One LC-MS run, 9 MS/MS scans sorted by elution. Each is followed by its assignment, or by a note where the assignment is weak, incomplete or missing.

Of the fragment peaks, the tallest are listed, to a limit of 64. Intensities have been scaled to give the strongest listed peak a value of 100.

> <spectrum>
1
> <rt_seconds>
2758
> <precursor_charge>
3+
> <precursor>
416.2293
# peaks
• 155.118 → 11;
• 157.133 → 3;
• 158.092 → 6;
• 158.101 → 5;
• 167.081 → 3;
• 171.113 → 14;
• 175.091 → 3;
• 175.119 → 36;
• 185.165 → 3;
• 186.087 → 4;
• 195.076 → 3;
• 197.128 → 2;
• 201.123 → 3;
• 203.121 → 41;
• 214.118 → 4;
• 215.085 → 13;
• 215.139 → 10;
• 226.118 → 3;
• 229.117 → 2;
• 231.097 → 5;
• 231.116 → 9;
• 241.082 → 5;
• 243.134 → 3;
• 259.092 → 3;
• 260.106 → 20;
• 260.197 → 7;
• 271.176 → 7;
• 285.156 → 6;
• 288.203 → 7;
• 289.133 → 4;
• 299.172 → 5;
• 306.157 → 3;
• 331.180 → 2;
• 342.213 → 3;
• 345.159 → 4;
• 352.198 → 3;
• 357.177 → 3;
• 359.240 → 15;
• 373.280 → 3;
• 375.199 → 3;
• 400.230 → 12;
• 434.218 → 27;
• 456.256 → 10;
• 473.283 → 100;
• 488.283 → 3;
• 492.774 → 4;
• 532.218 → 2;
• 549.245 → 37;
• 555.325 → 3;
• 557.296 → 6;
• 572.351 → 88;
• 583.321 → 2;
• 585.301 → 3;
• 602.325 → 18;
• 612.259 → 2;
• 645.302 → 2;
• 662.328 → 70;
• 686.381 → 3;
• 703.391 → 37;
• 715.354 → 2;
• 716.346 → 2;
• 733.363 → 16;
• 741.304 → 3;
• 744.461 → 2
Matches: no peptide assigned

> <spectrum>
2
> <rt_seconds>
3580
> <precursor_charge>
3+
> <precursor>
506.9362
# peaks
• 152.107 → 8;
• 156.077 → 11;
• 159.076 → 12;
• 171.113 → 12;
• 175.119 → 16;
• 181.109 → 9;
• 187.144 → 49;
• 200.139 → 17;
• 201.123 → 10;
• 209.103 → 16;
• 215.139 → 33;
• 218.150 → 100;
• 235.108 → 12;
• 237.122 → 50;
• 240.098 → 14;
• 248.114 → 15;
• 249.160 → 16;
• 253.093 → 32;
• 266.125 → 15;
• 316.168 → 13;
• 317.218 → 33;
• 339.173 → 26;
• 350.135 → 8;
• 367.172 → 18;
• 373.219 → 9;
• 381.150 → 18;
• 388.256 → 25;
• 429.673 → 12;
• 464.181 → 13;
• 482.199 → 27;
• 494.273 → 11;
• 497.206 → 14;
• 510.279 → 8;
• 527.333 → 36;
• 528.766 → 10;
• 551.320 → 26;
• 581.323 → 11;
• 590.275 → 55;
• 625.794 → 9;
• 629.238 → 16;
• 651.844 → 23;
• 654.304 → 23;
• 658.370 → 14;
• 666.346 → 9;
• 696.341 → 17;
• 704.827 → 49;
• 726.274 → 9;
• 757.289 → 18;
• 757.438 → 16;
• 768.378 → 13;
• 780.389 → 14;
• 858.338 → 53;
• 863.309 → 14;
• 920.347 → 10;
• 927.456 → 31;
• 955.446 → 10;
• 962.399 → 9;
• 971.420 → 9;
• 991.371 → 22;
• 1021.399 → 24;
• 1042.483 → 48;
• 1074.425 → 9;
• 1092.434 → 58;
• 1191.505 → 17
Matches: no peptide assigned
Some peaks fit a peptide that may have been co-isolated: ITGAHDFNDYAVAK [z=3] - 215.14 -> b2, 218.15 -> y2, 317.22 -> y3, 388.26 -> y4, 551.32 -> y5, 666.35 -> y6, 780.39 -> y7, 927.46 -> y8, 971.42 -> b9, 1042.48 -> y9

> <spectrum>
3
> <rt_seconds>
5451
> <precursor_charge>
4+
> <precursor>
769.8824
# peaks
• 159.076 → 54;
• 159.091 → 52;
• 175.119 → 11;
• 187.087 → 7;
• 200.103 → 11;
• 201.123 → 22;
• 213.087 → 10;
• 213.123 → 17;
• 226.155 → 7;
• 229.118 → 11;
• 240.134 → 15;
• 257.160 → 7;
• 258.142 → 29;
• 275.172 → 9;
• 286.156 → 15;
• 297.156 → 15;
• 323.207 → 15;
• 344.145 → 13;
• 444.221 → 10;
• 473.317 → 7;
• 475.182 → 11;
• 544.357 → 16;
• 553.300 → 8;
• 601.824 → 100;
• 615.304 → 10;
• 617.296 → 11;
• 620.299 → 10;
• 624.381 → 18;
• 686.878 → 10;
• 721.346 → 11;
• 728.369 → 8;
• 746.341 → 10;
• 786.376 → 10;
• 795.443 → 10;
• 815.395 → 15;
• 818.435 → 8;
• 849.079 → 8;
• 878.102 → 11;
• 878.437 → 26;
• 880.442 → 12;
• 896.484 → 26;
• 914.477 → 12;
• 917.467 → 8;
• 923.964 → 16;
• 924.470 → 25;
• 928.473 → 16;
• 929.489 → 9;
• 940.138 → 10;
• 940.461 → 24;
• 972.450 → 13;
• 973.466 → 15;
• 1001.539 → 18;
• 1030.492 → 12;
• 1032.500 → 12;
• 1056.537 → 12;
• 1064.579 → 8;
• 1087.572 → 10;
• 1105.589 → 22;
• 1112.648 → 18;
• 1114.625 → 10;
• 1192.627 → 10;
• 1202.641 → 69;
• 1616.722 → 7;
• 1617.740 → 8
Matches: no reliable match

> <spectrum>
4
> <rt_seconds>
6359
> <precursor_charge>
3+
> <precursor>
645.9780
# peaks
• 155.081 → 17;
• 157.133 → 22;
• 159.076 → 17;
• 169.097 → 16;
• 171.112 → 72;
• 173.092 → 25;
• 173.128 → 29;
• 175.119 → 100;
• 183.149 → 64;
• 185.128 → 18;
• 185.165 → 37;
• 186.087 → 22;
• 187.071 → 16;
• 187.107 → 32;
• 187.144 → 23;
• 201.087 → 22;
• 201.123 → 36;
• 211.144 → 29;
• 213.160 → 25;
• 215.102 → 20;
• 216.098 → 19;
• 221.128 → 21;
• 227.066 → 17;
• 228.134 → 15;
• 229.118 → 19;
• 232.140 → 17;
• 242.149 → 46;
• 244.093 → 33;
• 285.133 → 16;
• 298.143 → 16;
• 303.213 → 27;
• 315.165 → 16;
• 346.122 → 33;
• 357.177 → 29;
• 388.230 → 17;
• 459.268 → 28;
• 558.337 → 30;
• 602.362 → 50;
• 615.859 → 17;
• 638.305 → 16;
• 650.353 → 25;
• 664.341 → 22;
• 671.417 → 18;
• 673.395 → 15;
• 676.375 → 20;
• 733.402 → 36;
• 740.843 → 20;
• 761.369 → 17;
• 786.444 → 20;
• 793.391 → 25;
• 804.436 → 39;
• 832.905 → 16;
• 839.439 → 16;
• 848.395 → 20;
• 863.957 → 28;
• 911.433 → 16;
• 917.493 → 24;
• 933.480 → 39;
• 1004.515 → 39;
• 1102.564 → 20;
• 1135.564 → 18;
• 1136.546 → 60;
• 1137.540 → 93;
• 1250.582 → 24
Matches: no reliable match

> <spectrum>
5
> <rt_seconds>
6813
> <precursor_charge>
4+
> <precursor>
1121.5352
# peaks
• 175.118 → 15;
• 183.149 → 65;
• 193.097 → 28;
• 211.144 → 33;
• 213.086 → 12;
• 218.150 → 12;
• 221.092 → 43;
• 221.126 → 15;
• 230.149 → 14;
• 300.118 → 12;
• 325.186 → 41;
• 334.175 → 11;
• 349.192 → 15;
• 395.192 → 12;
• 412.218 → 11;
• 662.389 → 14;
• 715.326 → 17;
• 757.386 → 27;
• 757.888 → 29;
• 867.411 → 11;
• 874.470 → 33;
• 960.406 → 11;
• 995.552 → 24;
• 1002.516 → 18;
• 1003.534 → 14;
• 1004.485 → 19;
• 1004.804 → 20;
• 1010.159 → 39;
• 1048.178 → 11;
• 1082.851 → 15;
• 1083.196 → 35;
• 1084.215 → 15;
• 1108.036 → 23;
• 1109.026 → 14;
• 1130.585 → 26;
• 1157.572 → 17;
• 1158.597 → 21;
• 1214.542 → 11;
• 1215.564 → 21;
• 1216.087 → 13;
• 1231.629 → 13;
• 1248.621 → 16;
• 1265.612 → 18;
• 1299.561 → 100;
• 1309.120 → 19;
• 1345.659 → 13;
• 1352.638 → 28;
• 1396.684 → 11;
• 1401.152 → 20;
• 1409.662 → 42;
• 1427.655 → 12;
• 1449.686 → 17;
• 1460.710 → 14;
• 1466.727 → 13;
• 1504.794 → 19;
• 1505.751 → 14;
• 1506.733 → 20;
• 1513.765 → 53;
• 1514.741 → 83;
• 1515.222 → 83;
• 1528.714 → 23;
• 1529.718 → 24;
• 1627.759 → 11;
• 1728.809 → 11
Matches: not identified

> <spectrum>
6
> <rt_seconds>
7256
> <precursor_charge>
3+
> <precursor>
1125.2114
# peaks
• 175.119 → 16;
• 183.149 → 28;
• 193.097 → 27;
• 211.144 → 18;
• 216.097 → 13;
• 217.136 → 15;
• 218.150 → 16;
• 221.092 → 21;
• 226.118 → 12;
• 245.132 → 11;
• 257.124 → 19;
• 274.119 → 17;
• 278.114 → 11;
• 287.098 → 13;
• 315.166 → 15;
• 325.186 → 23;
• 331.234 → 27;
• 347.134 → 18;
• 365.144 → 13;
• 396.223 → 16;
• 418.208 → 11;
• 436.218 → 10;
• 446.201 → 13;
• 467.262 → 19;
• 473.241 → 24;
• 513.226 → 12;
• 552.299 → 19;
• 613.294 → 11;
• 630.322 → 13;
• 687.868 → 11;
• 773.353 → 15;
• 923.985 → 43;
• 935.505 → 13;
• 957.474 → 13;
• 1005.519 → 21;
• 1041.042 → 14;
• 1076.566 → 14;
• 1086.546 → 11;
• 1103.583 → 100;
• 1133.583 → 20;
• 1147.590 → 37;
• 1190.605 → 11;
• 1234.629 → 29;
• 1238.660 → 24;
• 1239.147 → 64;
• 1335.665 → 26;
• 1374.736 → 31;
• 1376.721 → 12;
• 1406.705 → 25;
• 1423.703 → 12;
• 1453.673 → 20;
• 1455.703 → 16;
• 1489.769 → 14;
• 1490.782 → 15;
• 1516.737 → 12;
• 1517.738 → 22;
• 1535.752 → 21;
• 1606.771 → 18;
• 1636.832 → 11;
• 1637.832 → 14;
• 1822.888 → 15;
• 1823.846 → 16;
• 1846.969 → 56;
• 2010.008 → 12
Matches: no confident match
Some peaks fit a peptide that may have been co-isolated: GYGSVGNDM(ox)PINAAYPLFDSAIPQREFDLAK [z=3] - 218.15 -> y2, 221.09 -> b2, 278.11 -> b3, 331.23 -> y3, 365.14 -> b4, 1103.58 -> y9, 1374.74 -> y12, 1489.77 -> y13, 1636.83 -> y14, 1846.97 -> y16

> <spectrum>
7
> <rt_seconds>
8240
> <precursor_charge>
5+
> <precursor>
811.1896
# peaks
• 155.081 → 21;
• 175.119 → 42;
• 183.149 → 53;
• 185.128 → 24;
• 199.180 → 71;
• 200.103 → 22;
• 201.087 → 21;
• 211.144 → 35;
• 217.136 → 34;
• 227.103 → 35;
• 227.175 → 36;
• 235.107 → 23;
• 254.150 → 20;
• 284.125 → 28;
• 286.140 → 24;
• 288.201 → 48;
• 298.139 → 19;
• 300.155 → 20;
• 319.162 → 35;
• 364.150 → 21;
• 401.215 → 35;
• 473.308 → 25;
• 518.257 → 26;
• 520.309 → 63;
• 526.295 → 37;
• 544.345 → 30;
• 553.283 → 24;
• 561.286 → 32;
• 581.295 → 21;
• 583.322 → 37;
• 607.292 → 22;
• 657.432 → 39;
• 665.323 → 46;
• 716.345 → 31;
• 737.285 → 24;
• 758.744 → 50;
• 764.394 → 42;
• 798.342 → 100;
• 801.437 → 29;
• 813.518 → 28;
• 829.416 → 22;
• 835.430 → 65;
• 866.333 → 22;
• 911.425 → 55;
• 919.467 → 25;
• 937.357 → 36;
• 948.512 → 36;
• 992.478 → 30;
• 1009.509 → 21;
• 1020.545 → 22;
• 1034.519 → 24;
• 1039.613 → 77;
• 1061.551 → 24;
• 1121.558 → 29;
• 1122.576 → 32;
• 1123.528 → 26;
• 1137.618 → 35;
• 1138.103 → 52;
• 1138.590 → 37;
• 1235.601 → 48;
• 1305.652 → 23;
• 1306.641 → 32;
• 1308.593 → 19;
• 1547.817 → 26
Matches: no confident match

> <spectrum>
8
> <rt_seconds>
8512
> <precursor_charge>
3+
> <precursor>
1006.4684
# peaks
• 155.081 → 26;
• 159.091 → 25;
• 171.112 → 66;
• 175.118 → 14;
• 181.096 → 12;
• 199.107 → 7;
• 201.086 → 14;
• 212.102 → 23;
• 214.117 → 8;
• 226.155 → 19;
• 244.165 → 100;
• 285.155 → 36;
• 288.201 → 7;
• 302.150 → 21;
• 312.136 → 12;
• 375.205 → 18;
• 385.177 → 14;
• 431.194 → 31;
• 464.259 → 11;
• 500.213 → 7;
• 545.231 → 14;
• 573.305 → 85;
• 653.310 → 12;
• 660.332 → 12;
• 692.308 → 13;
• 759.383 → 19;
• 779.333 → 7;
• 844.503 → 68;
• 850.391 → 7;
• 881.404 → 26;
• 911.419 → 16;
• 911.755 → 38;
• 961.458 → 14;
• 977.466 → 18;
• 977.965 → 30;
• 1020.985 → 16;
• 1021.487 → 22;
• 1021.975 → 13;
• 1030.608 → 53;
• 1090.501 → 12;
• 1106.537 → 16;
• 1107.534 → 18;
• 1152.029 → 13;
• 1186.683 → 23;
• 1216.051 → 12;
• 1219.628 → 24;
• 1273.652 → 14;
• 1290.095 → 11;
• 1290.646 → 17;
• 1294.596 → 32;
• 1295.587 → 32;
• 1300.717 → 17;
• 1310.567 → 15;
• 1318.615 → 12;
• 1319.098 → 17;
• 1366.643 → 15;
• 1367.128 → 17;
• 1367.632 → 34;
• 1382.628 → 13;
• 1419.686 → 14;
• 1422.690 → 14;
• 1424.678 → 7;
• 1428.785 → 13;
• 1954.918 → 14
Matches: no peptide assigned
Some peaks fit a peptide that may have been co-isolated: AVNPGFENFSPSEAFKGFEAMWPTMPK [z=3] - 171.11 -> b2, 244.17 -> y2, 285.16 -> b3, 375.21 -> y3, 573.31 -> y5, 759.38 -> y6, 961.46 -> y8, 1090.50 -> y9, 1294.60 -> y11, 1422.69 -> y12

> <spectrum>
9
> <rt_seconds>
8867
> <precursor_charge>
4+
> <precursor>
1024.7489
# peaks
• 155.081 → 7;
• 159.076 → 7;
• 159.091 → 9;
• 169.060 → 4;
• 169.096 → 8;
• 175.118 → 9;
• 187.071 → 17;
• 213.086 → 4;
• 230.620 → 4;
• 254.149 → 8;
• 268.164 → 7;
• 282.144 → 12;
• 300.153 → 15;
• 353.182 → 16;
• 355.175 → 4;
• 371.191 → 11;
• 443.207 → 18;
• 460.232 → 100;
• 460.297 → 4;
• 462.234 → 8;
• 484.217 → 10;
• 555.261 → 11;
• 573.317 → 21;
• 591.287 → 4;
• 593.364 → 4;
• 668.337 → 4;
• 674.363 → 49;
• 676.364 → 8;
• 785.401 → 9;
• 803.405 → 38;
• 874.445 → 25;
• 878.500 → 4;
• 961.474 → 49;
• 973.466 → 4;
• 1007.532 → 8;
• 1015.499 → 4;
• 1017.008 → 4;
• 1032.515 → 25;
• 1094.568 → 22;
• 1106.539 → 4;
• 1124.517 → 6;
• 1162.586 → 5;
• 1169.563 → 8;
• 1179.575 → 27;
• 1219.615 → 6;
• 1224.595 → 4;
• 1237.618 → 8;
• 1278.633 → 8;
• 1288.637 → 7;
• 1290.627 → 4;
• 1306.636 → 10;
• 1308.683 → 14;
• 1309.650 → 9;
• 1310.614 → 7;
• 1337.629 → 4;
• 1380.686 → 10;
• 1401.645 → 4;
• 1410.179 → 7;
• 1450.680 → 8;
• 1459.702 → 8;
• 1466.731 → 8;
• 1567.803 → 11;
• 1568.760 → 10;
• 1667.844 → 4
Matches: unknown

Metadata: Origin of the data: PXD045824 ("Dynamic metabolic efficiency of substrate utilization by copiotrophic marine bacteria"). The study's record names Alteromonas macleodii and Ruegeria pomeroyi DSS-3. The sample: strain: DSS-3; material: cells; medium: glucose + acetate. Protease for the digest: trypsin. Spectra from Orbitrap Fusion.